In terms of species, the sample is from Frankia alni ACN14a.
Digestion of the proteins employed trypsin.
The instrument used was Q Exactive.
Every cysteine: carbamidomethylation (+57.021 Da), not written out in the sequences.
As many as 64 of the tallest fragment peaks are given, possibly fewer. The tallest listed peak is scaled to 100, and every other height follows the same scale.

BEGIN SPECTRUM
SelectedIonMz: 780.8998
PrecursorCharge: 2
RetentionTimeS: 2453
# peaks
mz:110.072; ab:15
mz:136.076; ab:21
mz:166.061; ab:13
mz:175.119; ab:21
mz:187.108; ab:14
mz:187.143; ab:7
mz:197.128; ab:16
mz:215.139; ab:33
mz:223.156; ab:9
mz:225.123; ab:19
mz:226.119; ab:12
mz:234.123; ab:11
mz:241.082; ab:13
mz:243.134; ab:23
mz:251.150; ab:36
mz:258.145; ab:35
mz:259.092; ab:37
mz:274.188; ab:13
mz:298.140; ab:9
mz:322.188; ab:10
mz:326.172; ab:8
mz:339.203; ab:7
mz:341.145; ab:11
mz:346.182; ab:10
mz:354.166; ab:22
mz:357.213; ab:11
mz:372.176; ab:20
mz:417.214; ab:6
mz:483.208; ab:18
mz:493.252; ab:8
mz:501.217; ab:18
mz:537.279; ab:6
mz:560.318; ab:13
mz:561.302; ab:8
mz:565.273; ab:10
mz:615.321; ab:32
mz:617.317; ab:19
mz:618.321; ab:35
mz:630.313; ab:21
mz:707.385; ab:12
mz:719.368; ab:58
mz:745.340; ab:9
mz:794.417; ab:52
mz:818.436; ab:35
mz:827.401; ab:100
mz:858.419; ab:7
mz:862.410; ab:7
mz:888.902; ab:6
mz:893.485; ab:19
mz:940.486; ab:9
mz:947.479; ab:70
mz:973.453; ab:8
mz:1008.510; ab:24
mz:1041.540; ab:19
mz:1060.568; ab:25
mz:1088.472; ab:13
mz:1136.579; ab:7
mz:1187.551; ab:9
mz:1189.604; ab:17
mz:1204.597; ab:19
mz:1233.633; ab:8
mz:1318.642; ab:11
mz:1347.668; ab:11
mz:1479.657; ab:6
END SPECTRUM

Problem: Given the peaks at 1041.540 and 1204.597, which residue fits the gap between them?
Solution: Subtraction gives 163.057, which matches the residue mass of tyrosine (Y) (163.063).

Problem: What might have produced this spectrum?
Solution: SVAVYTIPDGSPAAGR
Certainty: 90%

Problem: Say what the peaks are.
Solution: 136.076 [imm(Y)] | 175.119 [y1] | 187.108 [b2] | 258.145 [b3] | 326.172 [int(IPD)] | 339.203 [b4-H2O] | 357.213 [b4] | 615.321 [y7] | 827.401 [y9] | 940.486 [y10] | 1041.540 [y11] | 1204.597 [y12]
Probably co-isolated: ELEEIEVTGGTEVR, charge 2, m/z 780.90; its peaks: 243.134 [b2] | 274.188 [y2] | 372.176 [b3] | 501.217 [b4] | 561.302 [y5] | 618.321 [y6] | 719.368 [y7] | 818.436 [y8] | 947.479 [y9] | 1060.568 [y10] | 1189.604 [y11] | 1318.642 [y12]